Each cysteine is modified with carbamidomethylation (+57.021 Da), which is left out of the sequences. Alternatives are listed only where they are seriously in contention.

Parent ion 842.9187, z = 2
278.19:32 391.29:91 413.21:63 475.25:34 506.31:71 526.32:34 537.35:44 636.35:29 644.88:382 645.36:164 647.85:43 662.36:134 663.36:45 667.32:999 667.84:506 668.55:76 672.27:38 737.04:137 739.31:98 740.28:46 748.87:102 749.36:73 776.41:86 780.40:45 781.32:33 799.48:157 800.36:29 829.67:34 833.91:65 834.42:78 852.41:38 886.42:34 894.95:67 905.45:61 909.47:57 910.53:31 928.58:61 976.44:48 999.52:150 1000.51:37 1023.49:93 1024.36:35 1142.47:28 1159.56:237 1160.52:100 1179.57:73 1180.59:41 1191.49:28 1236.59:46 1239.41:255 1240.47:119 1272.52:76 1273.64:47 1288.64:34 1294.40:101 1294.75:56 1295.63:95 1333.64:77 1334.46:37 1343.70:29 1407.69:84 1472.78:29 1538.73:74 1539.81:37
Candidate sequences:
1) LVEALCAEHGVDLMK (confidence 0.99)
Chemical formula: C72H121N19O23S2
Calculated monoisotopic mass: 1683.8324 Da
Error: -5.7 ppm
Share of listed intensity explained: 41%
Backbone bonds with an ion: 12 of 14
Neutral mass: 1683.823 Da
Peak labels:
| m/z | ion |
|---|---|
| 278.19 | y2 |
| 391.29 | y3 |
| 506.31 | y4 |
| 662.36 | y6 |
| 799.48 | y7 |
| 928.58 | y8 |
| 999.52 | y9 |
| 1159.56 | y10 |
| 1272.52 | y11 |
| 1343.70 | y12 |
| 672.27 | y12(2+) |
| 1472.78 | y13 |
| 737.04 | y13(2+) |
| 413.21 | b4 |
| 526.32 | b5 |
| 886.42 | b8 |
| 1023.49 | b9 |
| 1179.57 | b11 |
| 1294.75 | b12 |
| 1407.69 | b13 |
| 1538.73 | b14 |
| 645.36 | y6-NH3 |
| 1142.47 | y10-NH3 |
| 739.31 | b7-H2O |
| 833.91 | prec-H2O(2+) |
| 663.36 | y6 isotope |
| 740.28 | b7-H2O isotope |
| 800.36 | y7 isotope |
| 1000.51 | y9 isotope |
| 1024.36 | b9 isotope |
| 1160.52 | y10 isotope |
| 1180.59 | b11 isotope |
| 1273.64 | y11 isotope |
| 1539.81 | b14 isotope |

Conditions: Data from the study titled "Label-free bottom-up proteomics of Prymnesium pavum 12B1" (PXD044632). Organism of origin: Prymnesium parvum. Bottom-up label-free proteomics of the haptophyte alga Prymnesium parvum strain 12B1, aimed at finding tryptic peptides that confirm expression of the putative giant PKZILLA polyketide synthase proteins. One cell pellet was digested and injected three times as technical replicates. Sample details: strain: 12B1; material: lyophilized cell pellet; extract: tryptic peptides (urea/SDS lysate). Digest: trypsin. Recorded with CID fragmentation (instrument: Orbitrap Fusion). MS2 resolution: low (0.5 m/z tolerance).